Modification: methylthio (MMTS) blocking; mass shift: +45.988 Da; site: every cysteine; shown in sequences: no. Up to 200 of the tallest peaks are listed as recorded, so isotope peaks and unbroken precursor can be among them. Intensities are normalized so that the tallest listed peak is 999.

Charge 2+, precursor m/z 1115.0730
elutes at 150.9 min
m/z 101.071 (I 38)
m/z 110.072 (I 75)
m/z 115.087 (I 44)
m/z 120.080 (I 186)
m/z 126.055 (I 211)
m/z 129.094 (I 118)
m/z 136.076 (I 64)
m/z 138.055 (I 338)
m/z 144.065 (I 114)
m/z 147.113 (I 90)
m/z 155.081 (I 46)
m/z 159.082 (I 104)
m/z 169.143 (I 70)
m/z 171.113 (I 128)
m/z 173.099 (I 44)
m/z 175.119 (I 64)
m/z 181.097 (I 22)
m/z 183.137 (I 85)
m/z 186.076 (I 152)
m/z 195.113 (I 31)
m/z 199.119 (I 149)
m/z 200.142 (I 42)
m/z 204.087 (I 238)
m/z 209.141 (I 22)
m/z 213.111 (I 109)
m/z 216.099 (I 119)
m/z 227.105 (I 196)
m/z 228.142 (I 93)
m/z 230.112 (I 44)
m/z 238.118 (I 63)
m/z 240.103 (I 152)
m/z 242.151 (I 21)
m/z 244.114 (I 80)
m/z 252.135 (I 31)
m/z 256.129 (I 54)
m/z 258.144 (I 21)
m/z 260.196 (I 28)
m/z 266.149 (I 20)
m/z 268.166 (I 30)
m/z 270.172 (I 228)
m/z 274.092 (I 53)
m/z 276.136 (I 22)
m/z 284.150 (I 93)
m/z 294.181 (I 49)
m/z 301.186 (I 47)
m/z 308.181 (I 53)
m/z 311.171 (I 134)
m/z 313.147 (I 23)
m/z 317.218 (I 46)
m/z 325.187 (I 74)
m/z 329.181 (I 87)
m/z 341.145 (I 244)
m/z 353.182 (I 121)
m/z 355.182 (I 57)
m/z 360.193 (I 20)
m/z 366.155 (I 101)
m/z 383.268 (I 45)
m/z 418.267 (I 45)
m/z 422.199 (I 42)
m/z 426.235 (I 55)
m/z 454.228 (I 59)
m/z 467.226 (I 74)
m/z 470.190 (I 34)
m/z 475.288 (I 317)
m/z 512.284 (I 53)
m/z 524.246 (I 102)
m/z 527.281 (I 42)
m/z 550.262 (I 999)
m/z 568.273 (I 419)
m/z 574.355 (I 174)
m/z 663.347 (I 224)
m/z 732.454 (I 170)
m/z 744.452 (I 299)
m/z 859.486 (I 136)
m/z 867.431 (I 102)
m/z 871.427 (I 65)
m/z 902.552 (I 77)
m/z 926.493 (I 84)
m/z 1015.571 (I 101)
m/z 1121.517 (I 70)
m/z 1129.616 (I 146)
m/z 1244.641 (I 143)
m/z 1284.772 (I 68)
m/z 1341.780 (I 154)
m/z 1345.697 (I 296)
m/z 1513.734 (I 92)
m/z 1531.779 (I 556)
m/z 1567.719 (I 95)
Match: QQLNTIWTDNGVDGLVGTGIK
Conf.: 0.99
Calculated monoisotopic mass: 2228.1437 Da | Matched intensity: 35% | Bond coverage: 13 of 20 | Neutral mass: 2228.131 Da
Matched peaks:
147.113 y1
260.196 y2
317.218 y3
418.267 y4
475.288 y5
574.355 y6
744.452 y8
859.486 y9
1015.571 y11
1129.616 y12
1244.641 y13
1345.697 y14
1531.779 y15
1513.734 y15-H2O
353.182 b3-NH3
467.226 b4-NH3
568.273 b5-NH3
867.431 b7-NH3
101.071 a1
216.099 internal GTG
258.144 internal VGT
311.171 internal LNT-H2O
329.181 internal LNT

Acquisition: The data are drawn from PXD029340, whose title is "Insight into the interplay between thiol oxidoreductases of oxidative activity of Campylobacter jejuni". The sample is from Campylobacter jejuni subsp. jejuni 81116. Digestion of the proteins employed trypsin. Instrument: Q Exactive.